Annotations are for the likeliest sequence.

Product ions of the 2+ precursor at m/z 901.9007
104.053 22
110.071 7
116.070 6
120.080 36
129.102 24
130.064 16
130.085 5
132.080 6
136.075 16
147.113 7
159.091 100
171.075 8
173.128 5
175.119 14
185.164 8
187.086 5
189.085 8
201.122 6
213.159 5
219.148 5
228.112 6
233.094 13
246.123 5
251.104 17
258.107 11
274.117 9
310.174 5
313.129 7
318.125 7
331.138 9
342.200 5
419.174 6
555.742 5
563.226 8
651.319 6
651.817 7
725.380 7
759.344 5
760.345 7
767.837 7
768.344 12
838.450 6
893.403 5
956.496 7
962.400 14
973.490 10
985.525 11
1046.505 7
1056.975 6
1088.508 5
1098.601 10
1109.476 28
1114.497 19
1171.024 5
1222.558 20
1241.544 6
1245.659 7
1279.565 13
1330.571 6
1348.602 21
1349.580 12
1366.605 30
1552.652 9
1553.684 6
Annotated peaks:
104.053	imm. M
120.080	imm. F
159.091	imm. W
233.094	y2-H2O
246.123	SW-CO internal
251.104	y2
274.117	SW internal
313.129	GSW-H2O internal
318.125	WM internal
331.138	GSW internal
419.174	y3-H2O
563.226	y5-H2O
760.345	b6
767.837	b13-H2O^2+
768.344	b13-NH3^2+
962.400	b8
1109.476	b9
1222.558	b10
1279.565	b11
1348.602	b12-H2O
1349.580	b12-NH3
1366.605	b12
Sequences that fit:
  KPEEFESDFIGSWMT (99%)
Molecular formula: C82H115N17O27S
Error: -0.0 ppm
Bond coverage: 7 of 14
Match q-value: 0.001
Protein match: carbonic anhydrase (AXG93_1865s1160, A0A176WG83)
Organism: Marchantia polymorpha
Cleavage: one end was not made by the enzyme
Order not fixed by the main ion series: K1-E6, S7-D8, M14-T15

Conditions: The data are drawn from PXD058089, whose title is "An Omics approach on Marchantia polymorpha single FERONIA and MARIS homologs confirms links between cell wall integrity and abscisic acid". Source organism: Marchantia polymorpha. Sample details: run type: fraction series; material: thallus with rhizoids; pooled conditions: Tak-1, Tak-2, Mpfer-1, Mpmri-1; extract: strong cation exchange fractionation; fraction: SCX fraction 8. Digestion: trypsin. The spectra come from Q Exactive Plus, and fragmentation was by HCD.